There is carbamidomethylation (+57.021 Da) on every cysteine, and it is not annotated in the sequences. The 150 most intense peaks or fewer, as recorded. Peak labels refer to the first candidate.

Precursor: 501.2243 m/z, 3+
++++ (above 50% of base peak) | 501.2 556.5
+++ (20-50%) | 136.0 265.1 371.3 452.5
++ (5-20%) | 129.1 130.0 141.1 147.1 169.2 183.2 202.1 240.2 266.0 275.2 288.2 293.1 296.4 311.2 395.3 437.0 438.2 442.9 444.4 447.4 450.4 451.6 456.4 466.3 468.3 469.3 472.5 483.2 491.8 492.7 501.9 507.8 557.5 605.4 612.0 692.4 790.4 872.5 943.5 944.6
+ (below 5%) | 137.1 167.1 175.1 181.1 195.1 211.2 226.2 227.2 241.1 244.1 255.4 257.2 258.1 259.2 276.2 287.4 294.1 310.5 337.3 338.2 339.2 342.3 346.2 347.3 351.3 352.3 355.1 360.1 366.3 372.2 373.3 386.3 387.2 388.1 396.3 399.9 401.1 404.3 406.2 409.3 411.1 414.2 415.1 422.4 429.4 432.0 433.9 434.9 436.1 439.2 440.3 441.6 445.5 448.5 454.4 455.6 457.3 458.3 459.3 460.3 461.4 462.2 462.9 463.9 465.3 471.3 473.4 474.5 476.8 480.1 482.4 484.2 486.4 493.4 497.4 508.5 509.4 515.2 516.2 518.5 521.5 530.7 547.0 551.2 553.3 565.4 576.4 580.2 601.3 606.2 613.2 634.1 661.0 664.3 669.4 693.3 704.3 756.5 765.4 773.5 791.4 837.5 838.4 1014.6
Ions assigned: [(265.1, "a2+"), (136.0, "imm Y"), (371.3, "y11-H3PO4+++ or y10+++"), (293.1, "b2+"), (129.1, "y1-H2O+"), (605.4, "y11++ or b11-H2O++"), (275.2, "y2+"), (943.5, "y9-H3PO4+"), (472.5, "y9-H3PO4++"), (147.1, "y1+"), (437.0, "y8-H3PO4++"), (447.4, "y4+"), (944.6, "y9-H3PO4+ iso1"), (872.5, "y8-H3PO4+"), (704.3, "y6+"), (448.5, "y4+ iso1")]
Ranked matches:
1. YEPAAVS[Phospho]EQGDKK, probability 0.99
Mods: phosphorylation on S7
Calculated mass: 1500.6498 Da
Mass error: +0.9 ppm
Intensity explained: 24%
Cleavages seen: 5 of 12
From protein: Sodium/potassium-transporting ATPase subunit alpha-1 (ATP1A1, P05023)
Protein's organism: Homo sapiens

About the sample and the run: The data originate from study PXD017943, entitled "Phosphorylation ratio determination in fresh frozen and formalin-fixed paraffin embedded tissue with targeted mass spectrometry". Taxon: Homo sapiens. Run on Orbitrap Fusion Lumos. Expect fragment mass errors of up to 0.5 m/z.